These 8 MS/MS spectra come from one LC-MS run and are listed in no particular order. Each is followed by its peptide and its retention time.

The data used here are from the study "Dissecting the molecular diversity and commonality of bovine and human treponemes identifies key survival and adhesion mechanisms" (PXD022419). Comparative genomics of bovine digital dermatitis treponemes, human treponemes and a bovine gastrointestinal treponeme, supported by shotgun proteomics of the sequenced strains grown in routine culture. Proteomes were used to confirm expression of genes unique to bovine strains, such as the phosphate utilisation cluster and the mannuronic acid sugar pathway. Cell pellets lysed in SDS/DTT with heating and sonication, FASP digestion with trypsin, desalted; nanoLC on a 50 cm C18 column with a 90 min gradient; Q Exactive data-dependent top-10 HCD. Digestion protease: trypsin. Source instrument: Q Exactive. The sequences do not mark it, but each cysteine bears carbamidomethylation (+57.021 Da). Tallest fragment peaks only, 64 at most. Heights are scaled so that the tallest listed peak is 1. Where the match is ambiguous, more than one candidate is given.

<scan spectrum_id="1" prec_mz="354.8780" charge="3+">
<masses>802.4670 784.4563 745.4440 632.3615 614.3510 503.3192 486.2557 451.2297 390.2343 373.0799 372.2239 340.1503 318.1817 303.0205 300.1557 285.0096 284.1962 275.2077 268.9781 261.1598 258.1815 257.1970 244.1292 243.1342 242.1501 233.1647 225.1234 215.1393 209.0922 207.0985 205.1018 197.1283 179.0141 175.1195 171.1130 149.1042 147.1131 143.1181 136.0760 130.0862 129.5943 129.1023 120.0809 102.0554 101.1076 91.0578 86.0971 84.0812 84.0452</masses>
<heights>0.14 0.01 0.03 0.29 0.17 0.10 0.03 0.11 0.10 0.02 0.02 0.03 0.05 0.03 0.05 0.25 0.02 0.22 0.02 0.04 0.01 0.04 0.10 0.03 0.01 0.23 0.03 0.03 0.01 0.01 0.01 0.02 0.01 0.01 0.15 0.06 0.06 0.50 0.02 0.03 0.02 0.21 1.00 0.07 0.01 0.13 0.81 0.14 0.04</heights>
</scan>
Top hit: FLGIEIDKK (99%)
Peak assignments: 147.1131 y1+, 275.2077 y2+, 390.2343 y3+, 503.3192 y4+, 632.3615 y5+, 745.4440 y6+, 802.4670 y7+, 261.1598 b2+, 318.1817 b3+, 129.1023 y1-H2O+, 130.0862 y1-NH3+, 257.1970 y2-H2O+, 258.1815 y2-NH3+, 129.5943 y2-NH3++, 372.2239 y3-H2O+, 614.3510 y5-H2O+, 784.4563 y7-H2O+, 233.1647 a2+, 143.1181 internal LG-CO, 171.1130 internal LG, 215.1393 internal IE-CO, 225.1234 internal IE-H2O, 243.1342 internal IE, 244.1292 internal DK, 284.1962 internal LGI, 300.1557 internal GIE, 486.2557 internal EIDK, 84.0452 imm E-H2O, 84.0812 imm K-NH3, 86.0971 imm L/I, 101.1076 imm K, 102.0554 imm E, 120.0809 imm F
RT: 44.8 min

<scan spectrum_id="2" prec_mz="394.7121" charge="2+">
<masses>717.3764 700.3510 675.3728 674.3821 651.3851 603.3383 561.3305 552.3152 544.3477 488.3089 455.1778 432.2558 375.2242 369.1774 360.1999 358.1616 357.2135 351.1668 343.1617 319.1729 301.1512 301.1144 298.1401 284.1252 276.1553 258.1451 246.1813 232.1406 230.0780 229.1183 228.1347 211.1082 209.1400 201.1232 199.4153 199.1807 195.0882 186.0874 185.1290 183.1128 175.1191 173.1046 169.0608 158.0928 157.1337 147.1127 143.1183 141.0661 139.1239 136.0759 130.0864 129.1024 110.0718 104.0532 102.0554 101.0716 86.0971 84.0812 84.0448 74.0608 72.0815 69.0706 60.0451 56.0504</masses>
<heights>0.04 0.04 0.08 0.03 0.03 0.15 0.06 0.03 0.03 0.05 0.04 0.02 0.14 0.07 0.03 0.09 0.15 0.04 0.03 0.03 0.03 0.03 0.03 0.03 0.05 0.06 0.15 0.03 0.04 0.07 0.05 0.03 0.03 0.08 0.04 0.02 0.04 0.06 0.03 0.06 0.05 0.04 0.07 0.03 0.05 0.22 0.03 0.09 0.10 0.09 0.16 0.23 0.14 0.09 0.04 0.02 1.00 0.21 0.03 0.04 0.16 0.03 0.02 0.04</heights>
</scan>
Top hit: ANDIEVK (99%)
Peak assignments: 147.1127 y1+, 246.1813 y2+, 375.2242 y3+, 488.3089 y4+, 603.3383 y5+, 717.3764 y6+, 186.0874 b2+, 301.1144 b3+, 129.1024 y1-H2O+, 130.0864 y1-NH3+, 357.2135 y3-H2O+, 700.3510 y6-NH3+, 169.0608 b2-NH3+, 158.0928 a2+, 201.1232 internal DI-CO, 229.1183 internal DI, 230.0780 internal ND, 343.1617 internal NDI, 358.1616 internal DIE, 72.0815 imm V, 84.0448 imm E-H2O, 84.0812 imm K-NH3, 86.0971 imm L/I, 102.0554 imm E
RT: 20.8 min

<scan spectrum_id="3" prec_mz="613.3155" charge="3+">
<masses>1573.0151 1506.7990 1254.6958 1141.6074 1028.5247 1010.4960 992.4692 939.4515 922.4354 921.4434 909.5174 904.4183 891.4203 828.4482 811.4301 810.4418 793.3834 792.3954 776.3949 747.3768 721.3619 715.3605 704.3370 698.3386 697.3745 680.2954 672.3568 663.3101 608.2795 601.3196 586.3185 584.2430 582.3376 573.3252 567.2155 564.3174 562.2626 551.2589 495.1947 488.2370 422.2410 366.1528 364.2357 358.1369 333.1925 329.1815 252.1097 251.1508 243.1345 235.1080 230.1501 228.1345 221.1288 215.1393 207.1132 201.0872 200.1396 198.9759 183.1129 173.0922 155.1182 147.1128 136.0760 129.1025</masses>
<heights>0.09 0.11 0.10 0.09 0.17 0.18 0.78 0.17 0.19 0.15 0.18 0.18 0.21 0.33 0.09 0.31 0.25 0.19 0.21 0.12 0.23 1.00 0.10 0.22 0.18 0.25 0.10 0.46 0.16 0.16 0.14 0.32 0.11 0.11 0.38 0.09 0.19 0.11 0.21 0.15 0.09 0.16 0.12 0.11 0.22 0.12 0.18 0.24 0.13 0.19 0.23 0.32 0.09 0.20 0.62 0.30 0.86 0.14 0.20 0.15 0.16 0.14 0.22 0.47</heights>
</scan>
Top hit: NLTKEEIAELLHNNEA (99%)
Peak assignments: 584.2430 y5+, 939.4515 y8+, 1010.4960 y9+, 228.1345 b2+, 329.1815 b3+, 586.3185 b5+, 715.3605 b6+, 828.4482 b7+, 1028.5247 b9+, 1141.6074 b10+, 1254.6958 b11+, 201.0872 y2-H2O+, 567.2155 y5-NH3+, 680.2954 y6-NH3+, 792.3954 y7-H2O+, 793.3834 y7-NH3+, 921.4434 y8-H2O+, 992.4692 y9-H2O+, 698.3386 b6-NH3+, 810.4418 b7-H2O+, 200.1396 a2+, 215.1393 internal LT, 230.1501 internal TK, 243.1345 internal EI, 251.1508 internal LH, 252.1097 internal HN, 358.1369 internal NNE, 364.2357 internal LLH, 366.1528 internal HNN, 488.2370 internal TKEE, 495.1947 internal HNNE
Likely also present: SFTDITGGDWK, charge 2, m/z 613.79; its peaks: 147.1128 y1+, 235.1080 b2+, 333.1925 y2+, 562.2626 y5+, 663.3101 y6+, 776.3949 y7+, 891.4203 y8+
RT: 53.5 min

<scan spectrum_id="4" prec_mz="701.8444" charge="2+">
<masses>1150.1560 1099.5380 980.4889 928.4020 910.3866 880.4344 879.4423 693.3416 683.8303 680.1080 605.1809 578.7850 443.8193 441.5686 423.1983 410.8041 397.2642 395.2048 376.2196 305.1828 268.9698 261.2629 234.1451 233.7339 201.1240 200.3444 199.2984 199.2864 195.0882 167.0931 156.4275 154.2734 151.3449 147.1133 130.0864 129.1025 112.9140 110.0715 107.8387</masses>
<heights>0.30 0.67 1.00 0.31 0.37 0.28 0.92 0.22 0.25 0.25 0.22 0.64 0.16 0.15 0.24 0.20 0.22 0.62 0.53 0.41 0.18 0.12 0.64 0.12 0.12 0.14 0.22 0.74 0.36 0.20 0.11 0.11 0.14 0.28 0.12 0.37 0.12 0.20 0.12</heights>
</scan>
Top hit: VEGHTSTSEVAASK (99%)
Peak assignments: 147.1133 y1+, 234.1451 y2+, 305.1828 y3+, 376.2196 y4+, 879.4423 y9+, 980.4889 y10+, 423.1983 b4+, 928.4020 b9+, 129.1025 y1-H2O+, 130.0864 y1-NH3+, 1099.5380 y11-H2O+, 578.7850 y12-H2O++, 910.3866 b9-H2O+, 201.1240 a2+, 395.2048 a4+, 167.0931 internal GH-CO, 195.0882 internal GH, 110.0715 imm H
RT: 15.6 min

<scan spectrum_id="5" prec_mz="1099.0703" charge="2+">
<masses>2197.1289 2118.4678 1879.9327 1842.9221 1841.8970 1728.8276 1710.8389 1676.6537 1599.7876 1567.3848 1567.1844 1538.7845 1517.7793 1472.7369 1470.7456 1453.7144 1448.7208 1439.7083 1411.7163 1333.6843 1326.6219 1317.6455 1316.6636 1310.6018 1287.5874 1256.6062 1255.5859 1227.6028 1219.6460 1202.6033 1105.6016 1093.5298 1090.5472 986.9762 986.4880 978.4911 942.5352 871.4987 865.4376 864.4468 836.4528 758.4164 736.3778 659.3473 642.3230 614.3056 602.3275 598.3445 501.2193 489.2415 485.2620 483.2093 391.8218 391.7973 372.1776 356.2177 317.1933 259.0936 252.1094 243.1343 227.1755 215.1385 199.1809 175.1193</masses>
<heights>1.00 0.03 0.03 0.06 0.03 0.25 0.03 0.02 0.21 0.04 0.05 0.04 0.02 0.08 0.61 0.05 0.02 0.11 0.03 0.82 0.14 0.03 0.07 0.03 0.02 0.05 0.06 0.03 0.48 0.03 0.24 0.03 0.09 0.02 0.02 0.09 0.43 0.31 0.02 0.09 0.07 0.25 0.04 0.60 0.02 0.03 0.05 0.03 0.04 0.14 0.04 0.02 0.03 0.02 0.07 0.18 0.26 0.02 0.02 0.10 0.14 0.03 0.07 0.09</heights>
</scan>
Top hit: ILELEEHNNYALVGLGDAAR (99%)
Peak assignments: 175.1193 y1+, 317.1933 y3+, 489.2415 y5+, 602.3275 y6+, 659.3473 y7+, 758.4164 y8+, 871.4987 y9+, 942.5352 y10+, 1105.6016 y11+, 1219.6460 y12+, 1333.6843 y13+, 1470.7456 y14+, 1599.7876 y15+, 1728.8276 y16+, 227.1755 b2+, 356.2177 b3+, 598.3445 b5+, 864.4468 b7+, 978.4911 b8+, 1255.5859 b10+, 1326.6219 b11+, 1439.7083 b12+, 1538.7845 b13+, 642.3230 y7-NH3+, 1316.6636 y13-NH3+, 1453.7144 y14-NH3+, 199.1809 a2+, 836.4528 a7+, 1227.6028 a10+, 1411.7163 a12+, 1090.5472 prec-NH3++, 2197.1289 prec+, 215.1385 internal LE-CO, 243.1343 internal LE, 252.1094 internal HN, 259.0936 internal EE, 372.1776 internal ELE, 485.2620 internal LELE, 501.2193 internal ELEE
RT: 57.7 min

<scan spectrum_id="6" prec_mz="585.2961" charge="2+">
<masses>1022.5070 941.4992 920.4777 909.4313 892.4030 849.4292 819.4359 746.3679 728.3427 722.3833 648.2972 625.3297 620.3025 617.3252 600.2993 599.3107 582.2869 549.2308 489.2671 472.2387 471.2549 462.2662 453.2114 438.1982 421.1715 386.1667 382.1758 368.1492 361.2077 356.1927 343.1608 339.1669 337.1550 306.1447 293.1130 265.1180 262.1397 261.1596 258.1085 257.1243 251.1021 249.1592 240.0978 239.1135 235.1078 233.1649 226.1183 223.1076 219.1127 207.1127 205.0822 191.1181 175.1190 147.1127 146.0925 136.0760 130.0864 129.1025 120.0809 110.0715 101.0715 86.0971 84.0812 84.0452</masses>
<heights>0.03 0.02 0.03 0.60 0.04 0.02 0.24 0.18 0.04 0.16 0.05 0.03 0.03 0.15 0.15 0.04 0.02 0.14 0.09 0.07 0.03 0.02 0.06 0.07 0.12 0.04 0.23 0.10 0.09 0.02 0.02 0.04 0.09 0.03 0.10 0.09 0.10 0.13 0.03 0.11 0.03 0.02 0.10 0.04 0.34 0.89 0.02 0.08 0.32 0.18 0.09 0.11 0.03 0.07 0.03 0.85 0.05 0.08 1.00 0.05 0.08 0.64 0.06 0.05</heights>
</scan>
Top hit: FIYEQQVDK (99%)
Peak assignments: 147.1127 y1+, 262.1397 y2+, 361.2077 y3+, 489.2671 y4+, 617.3252 y5+, 746.3679 y6+, 909.4313 y7+, 1022.5070 y8+, 261.1596 b2+, 129.1025 y1-H2O+, 130.0864 y1-NH3+, 471.2549 y4-H2O+, 472.2387 y4-NH3+, 599.3107 y5-H2O+, 600.2993 y5-NH3+, 892.4030 y7-NH3+, 233.1649 a2+, 240.0978 internal EQ-H2O, 257.1243 internal QQ, 258.1085 internal EQ, 265.1180 internal YE-CO, 293.1130 internal YE, 343.1608 internal QVD, 356.1927 internal QQV, 386.1667 internal EQQ, 421.1715 internal YEQ, 549.2308 internal YEQQ, 84.0452 imm E-H2O, 84.0812 imm K-NH3, 86.0971 imm L/I, 101.0715 imm Q, 120.0809 imm F, 136.0760 imm Y
RT: 36.3 min

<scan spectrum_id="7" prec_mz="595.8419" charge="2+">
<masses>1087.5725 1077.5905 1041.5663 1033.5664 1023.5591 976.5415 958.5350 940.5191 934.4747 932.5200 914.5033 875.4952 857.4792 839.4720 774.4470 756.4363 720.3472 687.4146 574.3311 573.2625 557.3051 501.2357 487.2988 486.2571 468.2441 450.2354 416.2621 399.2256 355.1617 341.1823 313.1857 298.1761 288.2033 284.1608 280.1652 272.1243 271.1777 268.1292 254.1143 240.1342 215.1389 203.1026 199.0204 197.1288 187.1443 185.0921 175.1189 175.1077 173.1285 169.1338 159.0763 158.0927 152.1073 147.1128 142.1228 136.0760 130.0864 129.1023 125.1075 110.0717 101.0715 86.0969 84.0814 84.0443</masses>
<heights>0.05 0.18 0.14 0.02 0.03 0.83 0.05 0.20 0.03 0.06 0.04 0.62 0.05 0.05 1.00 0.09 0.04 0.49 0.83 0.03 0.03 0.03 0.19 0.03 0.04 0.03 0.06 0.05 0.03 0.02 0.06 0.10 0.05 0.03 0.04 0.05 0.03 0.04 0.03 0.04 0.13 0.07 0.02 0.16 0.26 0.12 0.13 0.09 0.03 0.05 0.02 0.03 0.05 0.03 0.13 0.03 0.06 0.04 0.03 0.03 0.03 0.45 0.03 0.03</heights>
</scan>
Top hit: LTTTSLSAQLR (99%)
Peak assignments: 175.1189 y1+, 288.2033 y2+, 416.2621 y3+, 487.2988 y4+, 574.3311 y5+, 687.4146 y6+, 774.4470 y7+, 875.4952 y8+, 976.5415 y9+, 1077.5905 y10+, 215.1389 b2+, 158.0927 y1-NH3+, 271.1777 y2-NH3+, 557.3051 y5-NH3+, 756.4363 y7-H2O+, 857.4792 y8-H2O+, 958.5350 y9-H2O+, 197.1288 b2-H2O+, 298.1761 b3-H2O+, 399.2256 b4-H2O+, 486.2571 b5-H2O+, 187.1443 a2+, 159.0763 internal SA, 175.1077 internal TT-CO, 185.0921 internal TT-H2O, 203.1026 internal TT, 313.1857 internal AQL, 84.0443 imm Q-NH3, 86.0969 imm L/I, 101.0715 imm Q
RT: 40.3 min

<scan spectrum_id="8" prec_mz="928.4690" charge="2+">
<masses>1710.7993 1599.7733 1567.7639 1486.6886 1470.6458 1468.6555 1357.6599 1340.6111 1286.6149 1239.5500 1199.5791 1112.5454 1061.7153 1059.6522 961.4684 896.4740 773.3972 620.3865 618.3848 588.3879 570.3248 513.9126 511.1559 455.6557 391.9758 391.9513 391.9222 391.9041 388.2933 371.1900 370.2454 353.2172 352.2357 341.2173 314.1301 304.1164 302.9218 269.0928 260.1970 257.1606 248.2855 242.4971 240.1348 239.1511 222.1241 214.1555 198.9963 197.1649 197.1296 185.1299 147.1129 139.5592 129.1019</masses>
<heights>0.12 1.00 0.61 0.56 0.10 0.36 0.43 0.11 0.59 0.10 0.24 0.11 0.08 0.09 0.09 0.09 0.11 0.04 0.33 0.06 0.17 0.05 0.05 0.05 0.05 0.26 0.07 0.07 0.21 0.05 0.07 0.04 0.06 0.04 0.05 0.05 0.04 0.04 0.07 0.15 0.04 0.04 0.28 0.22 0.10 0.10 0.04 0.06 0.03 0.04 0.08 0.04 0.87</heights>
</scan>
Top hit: KQIEASSSEYDTEKLK (99%)
Peak assignments: 147.1129 y1+, 260.1970 y2+, 388.2933 y3+, 618.3848 y5+, 896.4740 y7+, 1112.5454 y9+, 1199.5791 y10+, 1286.6149 y11+, 1357.6599 y12+, 1486.6886 y13+, 1599.7733 y14+, 257.1606 b2+, 370.2454 b3+, 570.3248 b5+, 1468.6555 b13+, 129.1019 y1-H2O+, 1340.6111 y12-NH3+, 1710.7993 y15-NH3+, 239.1511 b2-H2O+, 240.1348 b2-NH3+, 352.2357 b3-H2O+, 353.2172 b3-NH3+, 304.1164 internal SSE, 371.1900 internal QIE
RT: 25.2 min